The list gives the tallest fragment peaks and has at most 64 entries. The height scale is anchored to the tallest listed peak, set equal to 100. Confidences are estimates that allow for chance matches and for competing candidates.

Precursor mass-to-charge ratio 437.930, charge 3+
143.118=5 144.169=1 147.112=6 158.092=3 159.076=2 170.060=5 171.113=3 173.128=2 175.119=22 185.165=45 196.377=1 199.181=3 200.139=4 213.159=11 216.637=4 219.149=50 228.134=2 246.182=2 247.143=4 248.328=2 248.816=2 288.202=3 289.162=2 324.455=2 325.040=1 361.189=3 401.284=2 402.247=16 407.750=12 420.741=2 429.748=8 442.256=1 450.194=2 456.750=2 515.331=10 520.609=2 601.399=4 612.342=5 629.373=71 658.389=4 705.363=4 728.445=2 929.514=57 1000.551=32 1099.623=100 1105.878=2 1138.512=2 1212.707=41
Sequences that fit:
1. VIVLQKINDNR (prob. 0.85)
2. none of these (prob. 0.15)
Mods: none
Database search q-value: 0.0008
Protein: G-protein coupled receptors family 1 profile domain-containing protein (srw-145, Q7YWV5)
Protein positions: 114-124
Residues whose order the peaks leave open: L4-D9
Peaks accounted for: y1-NH3 at 158.092, y1 at 175.119, a2 at 185.165, internal IN-CO at 200.139, b2 at 213.159, internal IN at 228.134, y2 at 289.162, y8 at 1000.551, y9 at 1099.623, y10 at 1212.707

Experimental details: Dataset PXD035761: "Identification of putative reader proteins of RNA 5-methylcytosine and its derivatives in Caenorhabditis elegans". In terms of species, the sample is from Caenorhabditis elegans. Experimental condition: material: whole worm lysate, RNA bait pulldown; time: gravid adult; medium: NGM plates with E. coli HB101. The proteins underwent trypsin digestion. Instrument used: Q Exactive. The software merged each recognised isotope cluster into one peak at charge 1.